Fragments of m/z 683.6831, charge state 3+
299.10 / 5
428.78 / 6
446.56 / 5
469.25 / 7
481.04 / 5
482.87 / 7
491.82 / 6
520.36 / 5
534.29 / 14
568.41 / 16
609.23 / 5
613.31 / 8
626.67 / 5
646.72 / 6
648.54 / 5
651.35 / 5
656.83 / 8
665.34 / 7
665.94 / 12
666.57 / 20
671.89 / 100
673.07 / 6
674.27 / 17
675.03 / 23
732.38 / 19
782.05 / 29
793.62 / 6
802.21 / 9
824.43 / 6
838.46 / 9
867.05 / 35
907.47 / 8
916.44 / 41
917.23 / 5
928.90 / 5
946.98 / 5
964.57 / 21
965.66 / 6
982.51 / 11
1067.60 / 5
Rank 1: AQVGLVDGNNVGTGTGYGTLR
Assignment confidence: 90%
Runners-up: none close
Elemental formula: C86H141N27O31 | Precursor error: -0.6 ppm | Matched intensity: 52% | Bond coverage: 7 of 20 | Residues whose order the peaks leave open: A1-V3, G4-L5, D7-V11, G12-T13, G14-G16, G18-R21
Assigned peaks:
b3: 299.10
b5: 469.25
y10-H2O(2+): 482.87
y10(2+): 491.82
b11(2+): 534.29
b6: 568.41
y5: 609.23
b13(2+): 613.31
b7-H2O: 665.34
y14-H2O(2+): 675.03
y15-H2O(2+): 732.38
y16-H2O(2+): 782.05
b17(2+): 802.21
y8: 824.43
y17-H2O(2+): 838.46
y18-H2O(2+): 867.05
y9-H2O: 907.47
y19-H2O(2+): 916.44
y10: 982.51
b11: 1067.60

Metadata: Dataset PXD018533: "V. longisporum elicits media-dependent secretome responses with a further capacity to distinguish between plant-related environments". The sample derives from Verticillium longisporum. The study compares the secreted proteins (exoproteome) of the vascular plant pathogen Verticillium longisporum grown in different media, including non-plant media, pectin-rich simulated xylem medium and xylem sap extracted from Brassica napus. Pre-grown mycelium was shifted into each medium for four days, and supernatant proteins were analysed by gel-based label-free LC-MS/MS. Experimental condition: strain: Vl43; material: culture supernatant (exoproteome); medium: simulated xylem medium; time: 4 days in test medium after 4 days pre-culture. The sample was digested using trypsin. How were the spectra acquired? On LTQ Orbitrap Velos, using CID. The fragment scans are low resolution (about ±0.5 m/z).